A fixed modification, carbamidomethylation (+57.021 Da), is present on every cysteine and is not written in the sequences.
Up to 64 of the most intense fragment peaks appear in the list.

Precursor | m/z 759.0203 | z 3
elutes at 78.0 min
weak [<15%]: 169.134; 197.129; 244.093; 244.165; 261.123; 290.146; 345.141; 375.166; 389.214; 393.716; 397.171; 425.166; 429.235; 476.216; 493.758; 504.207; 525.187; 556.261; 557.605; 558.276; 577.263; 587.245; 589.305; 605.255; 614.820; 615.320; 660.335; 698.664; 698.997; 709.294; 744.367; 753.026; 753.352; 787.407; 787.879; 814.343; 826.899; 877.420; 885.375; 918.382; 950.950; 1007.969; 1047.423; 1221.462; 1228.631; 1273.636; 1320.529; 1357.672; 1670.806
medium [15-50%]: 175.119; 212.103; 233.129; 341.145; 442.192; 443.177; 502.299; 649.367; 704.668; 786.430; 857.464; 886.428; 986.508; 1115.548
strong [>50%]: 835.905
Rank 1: YPNETPSEEIEEAHFLVDR
Confidence in the match: firm, 98%
Theoretical neutral mass: 2274.0441 Da
Explained intensity: 81%
Bonds covered: 16 of 18
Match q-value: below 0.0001
Order taken from the database: P6-E8
Fragment matches:
175.119: y1
212.103: PN internal
233.129: a2
244.093: NE internal
261.123: b2
290.146: y2
341.145: PNE internal
345.141: NET internal
375.166: b3
389.214: y3
393.716: y6++
429.235: y7++
442.192: PNET internal
443.177: PSEE internal
476.216: a4
493.758: y8++
502.299: y4
504.207: b4
556.261: PSEEI internal
558.276: y9++
577.263: a5
587.245: b5-H2O
605.255: b5
614.820: y10++
615.320: y10++ M+1
649.367: y5
704.668: y18+++
753.352: p-NH3+++
786.430: y6
826.899: y14-H2O++
835.905: y14++
857.464: y7
877.420: y15-H2O++
886.428: y15++
918.382: b8
950.950: y16++
986.508: y8
1007.969: y17++
1047.423: b9
1115.548: y9
1228.631: y10
1357.672: y11
1670.806: y14

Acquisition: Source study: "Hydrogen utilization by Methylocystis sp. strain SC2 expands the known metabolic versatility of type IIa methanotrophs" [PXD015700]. The biological source of the sample is Methylocystis hydrogenophila. Sample conditions: strain: SC2; material: cells. The protease here was trypsin. The peptides were measured on Q Exactive.